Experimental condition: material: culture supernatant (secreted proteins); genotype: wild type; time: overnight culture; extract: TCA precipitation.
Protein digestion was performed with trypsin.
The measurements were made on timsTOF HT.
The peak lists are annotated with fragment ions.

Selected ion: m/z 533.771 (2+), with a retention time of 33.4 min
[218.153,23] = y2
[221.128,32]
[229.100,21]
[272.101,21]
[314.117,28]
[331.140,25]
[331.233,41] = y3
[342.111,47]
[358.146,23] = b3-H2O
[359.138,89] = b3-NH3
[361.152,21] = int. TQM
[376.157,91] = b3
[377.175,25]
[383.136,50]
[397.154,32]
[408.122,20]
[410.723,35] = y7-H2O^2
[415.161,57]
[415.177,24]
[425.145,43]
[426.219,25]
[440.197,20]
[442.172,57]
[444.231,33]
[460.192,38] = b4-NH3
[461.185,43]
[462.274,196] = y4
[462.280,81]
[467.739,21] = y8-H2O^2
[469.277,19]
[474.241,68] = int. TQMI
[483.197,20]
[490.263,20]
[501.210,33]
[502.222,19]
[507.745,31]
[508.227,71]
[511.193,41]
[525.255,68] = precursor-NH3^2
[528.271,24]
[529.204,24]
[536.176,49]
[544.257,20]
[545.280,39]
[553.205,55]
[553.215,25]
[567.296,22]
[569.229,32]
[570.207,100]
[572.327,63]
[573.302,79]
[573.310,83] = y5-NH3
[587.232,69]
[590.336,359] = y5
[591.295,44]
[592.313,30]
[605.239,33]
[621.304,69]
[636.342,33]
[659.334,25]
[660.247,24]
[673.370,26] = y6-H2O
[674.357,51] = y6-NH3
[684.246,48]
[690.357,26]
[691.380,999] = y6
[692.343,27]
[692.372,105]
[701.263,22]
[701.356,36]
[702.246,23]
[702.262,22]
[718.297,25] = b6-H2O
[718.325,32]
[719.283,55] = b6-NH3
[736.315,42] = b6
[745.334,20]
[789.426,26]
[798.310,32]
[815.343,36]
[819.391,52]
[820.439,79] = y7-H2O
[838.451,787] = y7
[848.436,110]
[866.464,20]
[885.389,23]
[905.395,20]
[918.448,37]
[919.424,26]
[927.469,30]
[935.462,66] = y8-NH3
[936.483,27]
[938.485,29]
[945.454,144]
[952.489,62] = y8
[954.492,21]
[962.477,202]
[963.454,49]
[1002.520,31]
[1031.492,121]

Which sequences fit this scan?
NNFTQMIAK (confidence 99%)

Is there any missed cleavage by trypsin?
Zero missed sites.

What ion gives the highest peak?
m/z 691.380 represents y6, namely the last 6 residues (TQMIAK), charge 1+.